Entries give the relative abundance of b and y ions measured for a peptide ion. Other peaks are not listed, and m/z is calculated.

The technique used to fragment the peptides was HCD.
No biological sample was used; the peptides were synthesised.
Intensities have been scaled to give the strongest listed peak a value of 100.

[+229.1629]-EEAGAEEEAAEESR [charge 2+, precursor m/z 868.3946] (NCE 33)
262.15 [100] y2
488.26 [63] b2
359.21 [55] b1
391.19 [35] y3
662.31 [34] y6
175.12 [33] y1
559.29 [29] b3
816.39 [27] b6
687.35 [22] b5
1074.48 [20] b8
791.35 [19] y7
945.44 [19] b7
616.31 [16] b4
920.40 [16] y8
1248.53 [16] y12
1177.50 [14] y11
1145.52 [11] b9
1377.58 [11] y13
1345.60 [10] b11
1474.64 [9] b12
591.27 [8] y5
1216.55 [8] b10
520.24 [6] y4
1049.44 [6] y9
1120.48 [5] y10
1561.67 [3] b13

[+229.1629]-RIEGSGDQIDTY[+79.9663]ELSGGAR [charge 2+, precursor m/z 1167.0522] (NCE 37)
944.50 [100] b7
1033.44 [60] y9
1300.67 [51] b10
175.12 [36] y1
628.40 [36] b3
386.27 [35] b1
560.32 [31] y6
360.20 [24] y4
447.23 [18] y5
650.84 [14] b10(2+)
1072.56 [11] b8
1148.46 [11] y10
303.18 [10] y3
887.40 [10] b13(2+)
1185.64 [10] b9
246.16 [8] y2
499.36 [8] b2
1389.60 [8] y12
829.47 [6] b6
932.39 [6] y8
1705.71 [6] y16
685.42 [5] b4

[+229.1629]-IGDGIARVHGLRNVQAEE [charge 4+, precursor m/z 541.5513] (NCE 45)
148.06 [100] y1
515.30 [88] b3
530.31 [52] b13(3+)
572.32 [41] b4
492.30 [37] b12(3+)
606.02 [37] b15(3+)
456.78 [33] b7(2+)
563.34 [27] b14(3+)
685.41 [20] b5
343.25 [15] b1
574.84 [15] b9(2+)
400.28 [13] b2
603.35 [12] b10(2+)
506.31 [11] b8(2+)
659.89 [11] b11(2+)
756.45 [11] b6
383.56 [6] b9(3+)
402.57 [2] b10(3+)

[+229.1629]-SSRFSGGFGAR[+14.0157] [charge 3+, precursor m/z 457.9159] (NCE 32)
578.30 [100] y6
189.13 [84] y1
556.79 [56] b9(2+)
317.19 [49] y3
280.67 [47] b3(2+)
665.34 [46] y7
521.28 [34] y5
592.31 [33] b10(2+)
464.26 [20] y4
812.40 [18] y8
528.28 [17] b8(2+)
404.23 [16] b2
454.74 [13] b7(2+)
232.63 [9] y4(2+)
260.17 [7] y2
426.23 [7] b6(2+)
397.72 [6] b5(2+)
333.17 [4] y7(2+)
484.76 [4] y9(2+)

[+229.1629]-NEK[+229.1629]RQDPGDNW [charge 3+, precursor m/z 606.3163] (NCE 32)
615.35 [100] b6(2+)
588.24 [30] y5
806.93 [9] b10(2+)
749.90 [8] b9(2+)
672.85 [3] y9(2+)
205.10 [2] y1
473.26 [2] b2
493.81 [2] b4(2+)
319.14 [1] y2
692.39 [1] b8(2+)
737.37 [1] y10(2+)

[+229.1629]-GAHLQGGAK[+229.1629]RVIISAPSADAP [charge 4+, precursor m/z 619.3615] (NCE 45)
116.07 [100] y1
495.29 [30] b3
616.38 [30] b14(3+)
358.23 [18] b2
640.06 [18] b15(3+)
763.45 [11] b19(3+)
187.11 [10] y2
549.68 [10] b12(3+)
587.37 [8] b13(3+)
608.37 [8] b4
248.15 [7] b3(2+)
824.01 [7] b12(2+)
287.19 [6] b1
368.72 [5] b5(2+)
701.42 [5] b17(3+)
736.43 [5] b5
924.07 [5] b14(2+)
511.98 [4] b11(3+)
672.41 [4] b16(3+)
767.47 [4] b11(2+)
880.56 [4] b13(2+)
639.89 [3] b9(2+)
717.94 [3] b10(2+)
841.49 [3] y15(2+)
959.59 [3] b15(2+)
304.69 [2] b4(2+)
425.74 [2] b7(2+)
478.96 [2] b10(3+)

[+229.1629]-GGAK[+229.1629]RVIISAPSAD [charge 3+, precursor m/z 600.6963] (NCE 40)
670.94 [100] b9(2+)
706.46 [68] b10(2+)
134.04 [41] y1
389.17 [39] y4
205.08 [36] y2
627.43 [28] b8(2+)
570.88 [27] b7(2+)
798.50 [19] b12(2+)
464.81 [14] b5(2+)
514.34 [12] b6(2+)
292.11 [11] y3
754.99 [9] b11(2+)
386.76 [6] b4(2+)
287.19 [3] b1
460.20 [3] y5
1411.91 [3] b10
344.21 [2] b2
415.25 [2] b3
1140.76 [2] b7

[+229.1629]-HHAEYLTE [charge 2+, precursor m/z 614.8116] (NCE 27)
434.22 [100] b5(2+)
490.76 [65] b6(2+)
541.29 [28] b7(2+)
249.11 [24] y2
352.69 [21] b4(2+)
980.52 [18] b6
704.37 [15] b4
867.43 [15] b5
575.33 [11] b3
504.29 [5] b2
148.06 [4] y1
367.23 [4] b1
525.26 [4] y4
362.19 [3] y3
654.30 [3] y5

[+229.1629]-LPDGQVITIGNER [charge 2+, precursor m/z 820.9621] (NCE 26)
343.25 [100] b1
555.33 [57] b3
1086.59 [29] y10
1298.67 [29] y12